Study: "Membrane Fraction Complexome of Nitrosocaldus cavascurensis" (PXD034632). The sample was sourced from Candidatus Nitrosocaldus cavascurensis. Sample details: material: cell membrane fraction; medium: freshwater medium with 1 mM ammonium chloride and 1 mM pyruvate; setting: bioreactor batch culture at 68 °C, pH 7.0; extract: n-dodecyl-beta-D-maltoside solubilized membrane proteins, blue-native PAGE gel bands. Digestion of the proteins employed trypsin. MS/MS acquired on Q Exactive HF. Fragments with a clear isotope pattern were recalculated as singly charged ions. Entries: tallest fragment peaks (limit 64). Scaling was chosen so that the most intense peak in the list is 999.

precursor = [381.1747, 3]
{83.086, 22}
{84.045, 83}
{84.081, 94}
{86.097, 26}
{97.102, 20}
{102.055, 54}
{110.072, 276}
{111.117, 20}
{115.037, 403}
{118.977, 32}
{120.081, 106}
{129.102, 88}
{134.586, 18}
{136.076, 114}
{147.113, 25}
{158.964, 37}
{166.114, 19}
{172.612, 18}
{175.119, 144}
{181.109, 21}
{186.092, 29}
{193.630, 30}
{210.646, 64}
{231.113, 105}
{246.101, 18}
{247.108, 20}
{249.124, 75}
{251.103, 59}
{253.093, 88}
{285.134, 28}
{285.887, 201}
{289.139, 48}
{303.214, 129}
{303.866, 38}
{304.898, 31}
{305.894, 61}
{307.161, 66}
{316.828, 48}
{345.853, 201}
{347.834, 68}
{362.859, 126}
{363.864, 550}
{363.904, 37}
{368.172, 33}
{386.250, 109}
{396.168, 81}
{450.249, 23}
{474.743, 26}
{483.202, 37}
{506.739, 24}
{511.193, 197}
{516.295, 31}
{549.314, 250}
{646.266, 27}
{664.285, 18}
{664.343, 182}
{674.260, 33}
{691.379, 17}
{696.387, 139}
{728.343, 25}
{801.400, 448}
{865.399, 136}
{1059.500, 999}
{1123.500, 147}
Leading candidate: EFHDYM[+15.9949]KR (confident)
Modified residues: oxidation on M6 | Chemical formula: C50H72N14O15S | Monoisotopic mass: 1140.5022 Da | Mass error: +0.0 ppm | Bond coverage: 7 of 7 | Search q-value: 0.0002 | Protein: Component of SufBCD complex, ATP-binding component of ABC superfamily (sufC, A0A2K5AP73) | Position in protein: 124-131 | Neutral mass: 1140.502 Da | Order not shown by the fragments: none
Peak labels:
{83.086, 22} <unknown>
{84.045, 83} <imm E-H2O>
{84.081, 94} <imm K-NH3>
{86.097, 26} <unknown>
{97.102, 20} <unknown>
{102.055, 54} <a1>
{110.072, 276} <imm H>
{111.117, 20} <unknown>
{115.037, 403} <unknown>
{118.977, 32} <unknown>
{120.081, 106} <imm F>
{129.102, 88} <unknown>
{134.586, 18} <unknown>
{136.076, 114} <imm Y>
{147.113, 25} <unknown>
{158.964, 37} <unknown>
{166.114, 19} <unknown>
{172.612, 18} <unknown>
{175.119, 144} <y1>
{181.109, 21} <unknown>
{186.092, 29} <unknown>
{193.630, 30} <unknown>
{210.646, 64} <unknown>
{231.113, 105} <unknown>
{246.101, 18} <unknown>
{247.108, 20} <unknown>
{249.124, 75} <a2>
{251.103, 59} <unknown>
{253.093, 88} <unknown>
{285.134, 28} <unknown>
{285.887, 201} <unknown>
{289.139, 48} <y6+++>
{303.214, 129} <y2>
{303.866, 38} <unknown>
{304.898, 31} <unknown>
{305.894, 61} <unknown>
{307.161, 66} <y4++>
{316.828, 48} <unknown>
{345.853, 201} <unknown>
{347.834, 68} <unknown>
{362.859, 126} <unknown>
{363.864, 550} <unknown>
{363.904, 37} <unknown>
{368.172, 33} <unknown>
{386.250, 109} <y3-CH4SO>
{396.168, 81} <b3-H2O>
{450.249, 23} <y3>
{474.743, 26} <unknown>
{483.202, 37} <unknown>
{506.739, 24} <y7++>
{511.193, 197} <b4-H2O>
{516.295, 31} <unknown>
{549.314, 250} <y4-CH4SO>
{646.266, 27} <unknown>
{664.285, 18} <unknown>
{664.343, 182} <y5-CH4SO>
{674.260, 33} <b5-H2O>
{691.379, 17} <unknown>
{696.387, 139} <unknown>
{728.343, 25} <y5>
{801.400, 448} <y6-CH4SO>
{865.399, 136} <y6>
{1059.500, 999} <unknown>
{1123.500, 147} <unknown>